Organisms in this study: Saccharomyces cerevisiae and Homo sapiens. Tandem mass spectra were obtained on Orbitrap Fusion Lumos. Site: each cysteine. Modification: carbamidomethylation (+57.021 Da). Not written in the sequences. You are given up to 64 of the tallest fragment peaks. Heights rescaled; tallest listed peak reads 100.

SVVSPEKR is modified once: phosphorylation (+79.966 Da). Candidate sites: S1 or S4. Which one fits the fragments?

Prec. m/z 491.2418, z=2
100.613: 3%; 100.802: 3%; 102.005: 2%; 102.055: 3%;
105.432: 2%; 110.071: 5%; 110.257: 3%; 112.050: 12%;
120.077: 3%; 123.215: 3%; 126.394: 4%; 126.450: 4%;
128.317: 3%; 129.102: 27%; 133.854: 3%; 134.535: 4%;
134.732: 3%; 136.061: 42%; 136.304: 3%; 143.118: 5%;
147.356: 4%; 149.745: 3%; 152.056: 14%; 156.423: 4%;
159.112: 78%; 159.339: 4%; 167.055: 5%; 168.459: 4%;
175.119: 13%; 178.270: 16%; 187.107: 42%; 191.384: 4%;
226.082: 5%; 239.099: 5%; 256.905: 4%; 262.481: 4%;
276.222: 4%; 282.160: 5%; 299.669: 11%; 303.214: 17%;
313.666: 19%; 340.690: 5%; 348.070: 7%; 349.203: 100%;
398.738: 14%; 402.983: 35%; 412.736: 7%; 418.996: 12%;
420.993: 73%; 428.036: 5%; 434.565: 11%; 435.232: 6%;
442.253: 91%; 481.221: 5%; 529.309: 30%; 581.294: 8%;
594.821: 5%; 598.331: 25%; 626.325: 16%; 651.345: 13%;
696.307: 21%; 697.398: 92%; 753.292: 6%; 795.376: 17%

S4 carries the modification: SVVS(+79.97)PEKR. The ions b2 at 187.107, y5 at 696.307 and y6 at 795.376 fit S4 and not S1.

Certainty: very high, 99%
Peak identities: 102.055 [immonium E]; 159.112 [a2]; 175.119 [y1]; 187.107 [b2]; 299.669 [y5-H3PO4^2+]; 303.214 [y2]; 349.203 [y6-H3PO4^2+]; 398.738 [y7-H3PO4^2+]; 442.253 [p-H3PO4^2+]; 529.309 [y4]; 581.294 [b6-H3PO4]; 598.331 [y5-H3PO4]; 696.307 [y5]; 697.398 [y6-H3PO4]; 795.376 [y6]